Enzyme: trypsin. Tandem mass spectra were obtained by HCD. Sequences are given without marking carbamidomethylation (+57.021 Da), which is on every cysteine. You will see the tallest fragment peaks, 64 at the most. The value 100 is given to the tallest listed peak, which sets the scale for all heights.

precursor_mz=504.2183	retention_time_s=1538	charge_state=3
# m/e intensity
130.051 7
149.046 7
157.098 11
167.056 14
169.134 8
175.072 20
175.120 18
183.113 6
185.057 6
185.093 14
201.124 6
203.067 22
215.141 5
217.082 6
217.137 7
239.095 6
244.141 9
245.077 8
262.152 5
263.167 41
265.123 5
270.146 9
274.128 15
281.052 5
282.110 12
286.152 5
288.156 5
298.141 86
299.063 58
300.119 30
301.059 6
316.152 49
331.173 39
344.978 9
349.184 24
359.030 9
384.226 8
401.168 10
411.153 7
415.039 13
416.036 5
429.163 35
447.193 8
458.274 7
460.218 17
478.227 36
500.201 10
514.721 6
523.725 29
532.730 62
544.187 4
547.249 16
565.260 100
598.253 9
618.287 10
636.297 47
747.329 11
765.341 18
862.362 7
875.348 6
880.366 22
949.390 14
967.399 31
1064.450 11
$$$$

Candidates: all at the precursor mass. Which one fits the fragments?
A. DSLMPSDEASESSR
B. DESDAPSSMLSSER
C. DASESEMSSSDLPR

The answer is A.

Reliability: 0.99
Fragment assignments: 157.098: internal PS-CO | 175.072: a2 | 175.120: y1 | 183.113: internal SL-H2O | 185.057: b2-H2O | 185.093: internal PS | 201.124: internal SL | 203.067: b2 | 217.082: internal SE | 244.141: y2-H2O | 245.077: internal DE | 262.152: y2 | 274.128: y5-H2O 2+ | 282.110: internal PSD-H2O | 288.156: a3 | 298.141: b3-H2O | 300.119: internal PSD | 316.152: b3 | 331.173: y3-H2O | 349.184: y3 | 429.163: internal PSDE | 447.193: b4 | 460.218: y4-H2O | 478.227: y4 | 500.201: internal PSDEA | 523.725: y10-H2O 2+ | 532.730: y10 2+ | 547.249: y5-H2O | 565.260: y5 | 598.253: y11 2+ | 618.287: y6-H2O | 636.297: y6 | 747.329: y7-H2O | 765.341: y7 | 862.362: y8-H2O | 875.348: b8 | 880.366: y8 | 949.390: y9-H2O | 967.399: y9 | 1064.450: y10